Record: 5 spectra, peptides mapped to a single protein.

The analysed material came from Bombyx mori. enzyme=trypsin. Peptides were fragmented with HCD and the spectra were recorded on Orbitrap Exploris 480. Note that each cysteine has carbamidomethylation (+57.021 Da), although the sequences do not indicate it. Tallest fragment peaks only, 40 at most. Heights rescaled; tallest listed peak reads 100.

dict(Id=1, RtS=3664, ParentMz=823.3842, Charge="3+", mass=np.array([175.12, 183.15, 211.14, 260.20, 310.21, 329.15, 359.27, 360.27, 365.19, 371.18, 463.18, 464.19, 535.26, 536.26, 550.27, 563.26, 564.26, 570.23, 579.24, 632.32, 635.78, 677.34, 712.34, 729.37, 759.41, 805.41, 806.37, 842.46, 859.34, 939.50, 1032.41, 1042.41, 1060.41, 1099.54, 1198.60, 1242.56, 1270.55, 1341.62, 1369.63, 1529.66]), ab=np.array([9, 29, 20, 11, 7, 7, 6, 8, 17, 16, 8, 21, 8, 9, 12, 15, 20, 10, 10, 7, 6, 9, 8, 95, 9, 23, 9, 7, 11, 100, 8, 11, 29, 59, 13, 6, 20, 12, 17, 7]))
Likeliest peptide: GRDPCTGDGGSPLVCPIPNQTNR
How sure: 99%
Peak assignments:
ion	m/z
y1	175.12
y5	632.32
y6	729.37
y6++	365.19
y7	842.46
y8	939.50
y9	1099.54
y9++	550.27
y10	1198.60
y15++	805.41
b3	329.15
b8	859.34
b11	1060.41
b12++	579.24
b13	1270.55
b13++	635.78
b14	1369.63
b15	1529.66
y6-NH3	712.34
b11-H2O	1042.41
b12-H2O++	570.23
a11	1032.41
a13	1242.56
a14	1341.62
int. PL-CO	183.15
int. PL	211.14
int. PLV	310.21
int. CPI	371.18

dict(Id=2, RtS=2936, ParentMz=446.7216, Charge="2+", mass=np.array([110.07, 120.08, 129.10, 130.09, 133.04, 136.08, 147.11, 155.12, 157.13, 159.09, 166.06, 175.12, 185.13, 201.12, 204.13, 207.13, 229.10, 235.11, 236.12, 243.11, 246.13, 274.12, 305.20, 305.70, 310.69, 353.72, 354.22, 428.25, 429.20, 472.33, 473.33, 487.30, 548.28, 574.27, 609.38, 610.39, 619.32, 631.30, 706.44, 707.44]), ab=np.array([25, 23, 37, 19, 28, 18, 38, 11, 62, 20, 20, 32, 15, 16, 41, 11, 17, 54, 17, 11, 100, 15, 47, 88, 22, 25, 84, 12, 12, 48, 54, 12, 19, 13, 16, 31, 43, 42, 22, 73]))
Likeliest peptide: CLATGWGK
How sure: 98%
Peak assignments:
ion	m/z
y1	147.11
y2	204.13
y5	548.28
y6	619.32
b2	274.12
y1-H2O	129.10
y1-NH3	130.09
a1	133.04
a2	246.13
imm W	159.09

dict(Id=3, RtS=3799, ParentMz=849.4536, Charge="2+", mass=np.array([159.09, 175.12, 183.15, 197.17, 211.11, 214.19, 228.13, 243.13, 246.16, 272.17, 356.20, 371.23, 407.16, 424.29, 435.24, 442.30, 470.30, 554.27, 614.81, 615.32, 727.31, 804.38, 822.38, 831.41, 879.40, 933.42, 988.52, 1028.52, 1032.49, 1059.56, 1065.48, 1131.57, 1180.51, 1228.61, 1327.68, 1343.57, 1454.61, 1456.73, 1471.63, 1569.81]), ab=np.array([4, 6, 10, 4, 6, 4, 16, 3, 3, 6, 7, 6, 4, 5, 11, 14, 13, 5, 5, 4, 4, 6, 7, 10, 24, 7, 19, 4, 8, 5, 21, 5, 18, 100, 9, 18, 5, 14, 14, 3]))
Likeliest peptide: KIEVPVVENQVCQR
How sure: 99%
Peak assignments:
ion	m/z
y1	175.12
y6	804.38
y7	933.42
y8	1032.49
y9	1131.57
y10	1228.61
y10++	614.81
y11	1327.68
y12	1456.73
y13	1569.81
b3	371.23
b4	470.30
a2	214.19
a4	442.30
int. IE	243.13
Further peaks fit a co-eluting peptide: VQQYDWGGTNDYPR (2+), giving b2 228.13, y2 272.17, b3 356.20, y3 435.24, y7 822.38, y8 879.40, y9 1065.48, y10 1180.51, y11 1343.57, y12 1471.63

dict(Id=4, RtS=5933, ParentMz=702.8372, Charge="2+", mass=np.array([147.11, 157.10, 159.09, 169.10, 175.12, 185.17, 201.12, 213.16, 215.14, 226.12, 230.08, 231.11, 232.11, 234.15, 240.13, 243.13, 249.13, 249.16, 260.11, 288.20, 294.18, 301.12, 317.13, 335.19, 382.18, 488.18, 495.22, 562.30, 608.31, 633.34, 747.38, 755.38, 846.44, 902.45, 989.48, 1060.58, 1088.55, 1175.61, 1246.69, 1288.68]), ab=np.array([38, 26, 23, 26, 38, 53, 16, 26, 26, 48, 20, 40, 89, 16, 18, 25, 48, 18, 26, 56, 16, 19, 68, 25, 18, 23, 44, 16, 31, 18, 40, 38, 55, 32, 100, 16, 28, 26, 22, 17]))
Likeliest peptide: GVCVSFFLCTSK
How sure: 99%
Peak assignments:
ion	m/z
y1	147.11
y2	234.15
y3	335.19
y4	495.22
y5	608.31
y6	755.38
y7	902.45
y8	989.48
y9	1088.55
b2	157.10
b3	317.13
int. SFF	382.18

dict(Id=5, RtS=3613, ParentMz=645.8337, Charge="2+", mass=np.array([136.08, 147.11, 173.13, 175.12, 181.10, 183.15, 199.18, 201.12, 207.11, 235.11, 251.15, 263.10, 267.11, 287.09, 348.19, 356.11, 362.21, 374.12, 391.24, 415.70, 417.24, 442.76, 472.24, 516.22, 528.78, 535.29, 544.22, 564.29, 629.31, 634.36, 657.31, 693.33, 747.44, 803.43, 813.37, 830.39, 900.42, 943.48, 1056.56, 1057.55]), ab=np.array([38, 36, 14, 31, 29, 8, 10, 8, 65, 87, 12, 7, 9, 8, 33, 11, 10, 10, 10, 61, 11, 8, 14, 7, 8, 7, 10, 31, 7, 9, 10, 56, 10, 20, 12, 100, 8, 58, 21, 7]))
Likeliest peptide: SFIIHEQFNR
How sure: 99%
Peak assignments:
ion	m/z
y1	175.12
y4	564.29
y5	693.33
y6	830.39
y6++	415.70
y7	943.48
y7++	472.24
y8	1056.56
y8++	528.78
b2	235.11
b3	348.19
y6-NH3	813.37
a2	207.11
int. IH	251.15
int. HE	267.11

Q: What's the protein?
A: Phenoloxidase-activating factor 2 (A0A8R2M6P2).

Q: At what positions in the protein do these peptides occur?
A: GVCVSFFLCTSK (85-96), SFIIHEQFNR (248-257), CLATGWGK (297-304), KIEVPVVENQVCQR (319-332), GRDPCTGDGGSPLVCPIPNQTNR (357-379).

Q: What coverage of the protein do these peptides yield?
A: 67/429 residues (16%).